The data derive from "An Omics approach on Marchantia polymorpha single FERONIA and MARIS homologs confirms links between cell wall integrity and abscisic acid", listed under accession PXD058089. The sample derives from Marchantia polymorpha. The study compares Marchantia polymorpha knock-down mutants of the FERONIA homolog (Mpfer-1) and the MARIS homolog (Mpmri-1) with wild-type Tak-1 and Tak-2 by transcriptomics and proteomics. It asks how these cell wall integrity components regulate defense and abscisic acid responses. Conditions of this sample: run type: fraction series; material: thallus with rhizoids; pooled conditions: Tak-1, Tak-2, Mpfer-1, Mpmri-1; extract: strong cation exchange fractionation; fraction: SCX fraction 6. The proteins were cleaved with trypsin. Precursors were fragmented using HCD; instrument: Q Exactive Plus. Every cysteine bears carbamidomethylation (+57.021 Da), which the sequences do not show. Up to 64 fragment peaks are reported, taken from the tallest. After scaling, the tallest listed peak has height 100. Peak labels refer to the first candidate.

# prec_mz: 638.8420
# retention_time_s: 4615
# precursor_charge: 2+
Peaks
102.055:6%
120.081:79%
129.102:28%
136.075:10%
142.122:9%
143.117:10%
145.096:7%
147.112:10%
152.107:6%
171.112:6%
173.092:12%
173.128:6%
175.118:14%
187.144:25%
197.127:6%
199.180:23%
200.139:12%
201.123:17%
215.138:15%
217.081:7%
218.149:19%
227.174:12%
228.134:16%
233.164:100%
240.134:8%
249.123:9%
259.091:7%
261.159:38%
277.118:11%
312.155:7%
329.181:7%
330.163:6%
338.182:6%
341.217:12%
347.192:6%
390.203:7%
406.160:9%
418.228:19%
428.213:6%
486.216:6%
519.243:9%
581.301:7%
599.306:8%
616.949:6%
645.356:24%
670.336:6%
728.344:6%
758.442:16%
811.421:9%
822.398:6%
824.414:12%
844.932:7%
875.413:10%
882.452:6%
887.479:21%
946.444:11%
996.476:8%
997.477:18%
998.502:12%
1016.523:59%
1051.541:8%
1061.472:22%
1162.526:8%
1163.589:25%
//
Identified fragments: 218.149 [y2]; 347.192 [y3]; 418.228 [y4]; 645.356 [y6]; 758.442 [y7]; 887.479 [y8]; 1016.523 [y9]; 1163.589 [y10]; 261.159 [b2]; 390.203 [b3]; 519.243 [b4]; 200.139 [y2-H2O]; 201.123 [y2-NH3]; 329.181 [y3-H2O]; 330.163 [y3-NH3]; 233.164 [a2]; 228.134 [internal IN]; 249.123 [internal FE-CO]; 259.091 [internal EE]; 277.118 [internal FE]; 341.217 [internal INI]; 406.160 [internal FEE]; 428.213 [internal NIAE]; 486.216 [internal EEIN]; 102.055 [Imm-E]; 120.081 [Imm-F]
Assignment: IFEEINIAEKA
P(correct): 99%
Not ruled out: none
Mods: none; Chemical formula: C58H93N13O19; Calculated monoisotopic mass: 1275.6711 Da; Share of listed intensity explained: 58%; Observed mass: 1275.669 Da; Specificity: one end was not made by the enzyme; Order taken from the database: N6-I7, K10-A11